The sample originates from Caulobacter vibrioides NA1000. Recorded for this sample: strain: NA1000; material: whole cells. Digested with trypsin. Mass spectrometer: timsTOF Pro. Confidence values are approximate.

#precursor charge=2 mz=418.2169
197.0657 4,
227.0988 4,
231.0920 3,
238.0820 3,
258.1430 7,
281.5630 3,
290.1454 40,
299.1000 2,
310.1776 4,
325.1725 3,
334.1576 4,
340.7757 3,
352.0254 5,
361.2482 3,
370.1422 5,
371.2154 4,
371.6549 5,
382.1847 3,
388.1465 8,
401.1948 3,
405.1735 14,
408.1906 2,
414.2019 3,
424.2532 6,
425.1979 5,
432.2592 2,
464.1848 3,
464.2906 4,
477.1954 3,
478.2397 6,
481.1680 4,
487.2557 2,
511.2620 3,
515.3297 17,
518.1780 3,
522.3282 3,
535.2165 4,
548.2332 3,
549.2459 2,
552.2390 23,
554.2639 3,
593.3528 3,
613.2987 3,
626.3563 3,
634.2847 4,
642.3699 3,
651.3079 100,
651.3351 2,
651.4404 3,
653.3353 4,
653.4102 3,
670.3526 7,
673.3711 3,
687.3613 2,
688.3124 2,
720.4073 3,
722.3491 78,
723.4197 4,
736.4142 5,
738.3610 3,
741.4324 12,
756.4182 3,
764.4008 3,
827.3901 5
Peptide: IAVFDDR - very likely
Monoisotopic mass: 834.4236 Da
Precursor error: -5.2 ppm
Bond coverage: 5 of 6
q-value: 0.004
Order not shown by the fragments: D6-R7
Interpreted peaks:
m/z 290.1454: y2
m/z 405.1735: y3
m/z 552.2390: y4
m/z 651.3079: y5
m/z 722.3491: y6
m/z 388.1465: y3-NH3
m/z 535.2165: y4-NH3
m/z 634.2847: y5-NH3
m/z 477.1954: internal VFDD